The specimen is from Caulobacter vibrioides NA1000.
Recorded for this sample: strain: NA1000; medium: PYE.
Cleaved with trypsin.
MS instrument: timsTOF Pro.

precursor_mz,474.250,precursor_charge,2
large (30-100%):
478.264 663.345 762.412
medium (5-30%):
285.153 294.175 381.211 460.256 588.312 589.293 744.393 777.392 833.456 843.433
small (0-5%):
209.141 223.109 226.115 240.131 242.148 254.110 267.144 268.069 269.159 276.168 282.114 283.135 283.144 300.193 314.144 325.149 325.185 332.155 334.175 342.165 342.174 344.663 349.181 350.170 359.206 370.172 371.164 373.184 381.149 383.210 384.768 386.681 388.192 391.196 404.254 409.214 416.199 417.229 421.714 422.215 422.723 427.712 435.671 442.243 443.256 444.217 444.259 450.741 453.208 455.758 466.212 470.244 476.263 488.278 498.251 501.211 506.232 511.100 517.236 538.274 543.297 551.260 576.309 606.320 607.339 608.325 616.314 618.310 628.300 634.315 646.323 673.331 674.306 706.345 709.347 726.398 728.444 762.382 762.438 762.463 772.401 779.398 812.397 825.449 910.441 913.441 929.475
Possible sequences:
  NAVGQPSFK 99%
PTMs: none
From protein: Ketol-acid reductoisomerase (NADP(+)) (ilvC, B8GXW2)
Protein positions: 295-303
Species: Caulobacter vibrioides
Precursor neutral mass: 946.485 Da
Cleavage: one end was not made by the enzyme
Residues the ladder does not order: S7-K9
Ions assigned:
* 226.115 = internal QP
* 267.144 = b3-H2O+
* 276.168 = y2-H2O+
* 285.153 = b3+
* 325.149 = b4-NH3+
* 342.174 = b4+
* 370.172 = internal GQPS
* 381.211 = y3+
* 417.229 = y8++
* 453.208 = b5-NH3+
* 460.256 = y4-H2O+
* 470.244 = b5+
* 478.264 = y4+
* 588.312 = y5-H2O+
* 589.293 = y5-NH3+
* 606.320 = y5+
* 646.323 = y6-NH3+
* 663.345 = y6+
* 744.393 = y7-H2O+
* 762.412 = y7+
* 833.456 = y8+